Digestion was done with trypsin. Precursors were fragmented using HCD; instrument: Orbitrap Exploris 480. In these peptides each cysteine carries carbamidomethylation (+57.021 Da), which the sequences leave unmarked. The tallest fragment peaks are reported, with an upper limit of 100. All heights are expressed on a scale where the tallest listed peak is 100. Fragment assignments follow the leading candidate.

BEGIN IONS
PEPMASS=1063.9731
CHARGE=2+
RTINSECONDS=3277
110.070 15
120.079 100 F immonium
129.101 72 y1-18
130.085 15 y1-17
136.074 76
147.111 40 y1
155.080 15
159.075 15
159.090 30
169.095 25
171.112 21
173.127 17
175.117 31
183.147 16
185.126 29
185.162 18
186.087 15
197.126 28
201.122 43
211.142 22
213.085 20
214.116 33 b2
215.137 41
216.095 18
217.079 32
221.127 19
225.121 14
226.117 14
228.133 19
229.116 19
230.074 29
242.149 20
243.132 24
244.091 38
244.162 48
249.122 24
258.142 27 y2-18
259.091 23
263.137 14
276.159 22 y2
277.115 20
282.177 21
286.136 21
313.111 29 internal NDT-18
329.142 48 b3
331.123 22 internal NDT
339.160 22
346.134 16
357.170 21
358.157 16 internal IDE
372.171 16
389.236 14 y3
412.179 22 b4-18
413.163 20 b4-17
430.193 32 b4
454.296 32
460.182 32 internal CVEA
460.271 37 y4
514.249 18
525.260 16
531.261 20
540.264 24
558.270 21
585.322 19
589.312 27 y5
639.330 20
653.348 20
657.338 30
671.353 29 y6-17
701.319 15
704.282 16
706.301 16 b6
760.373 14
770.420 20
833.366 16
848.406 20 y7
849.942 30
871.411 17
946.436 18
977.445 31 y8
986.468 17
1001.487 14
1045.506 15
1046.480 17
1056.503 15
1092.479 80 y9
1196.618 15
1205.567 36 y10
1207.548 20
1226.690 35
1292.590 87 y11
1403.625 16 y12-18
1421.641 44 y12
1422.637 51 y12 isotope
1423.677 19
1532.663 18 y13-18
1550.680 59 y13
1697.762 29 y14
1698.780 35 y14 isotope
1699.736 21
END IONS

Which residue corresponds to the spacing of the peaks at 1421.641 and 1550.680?
The gap amounts to 129.039; the matching residue is glutamate (E) at residue mass 129.043.

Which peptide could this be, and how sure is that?
VNDTFEESIDECVEALEK
Estimated confidence: firm, 99%

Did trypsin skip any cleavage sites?
No missed cleavages.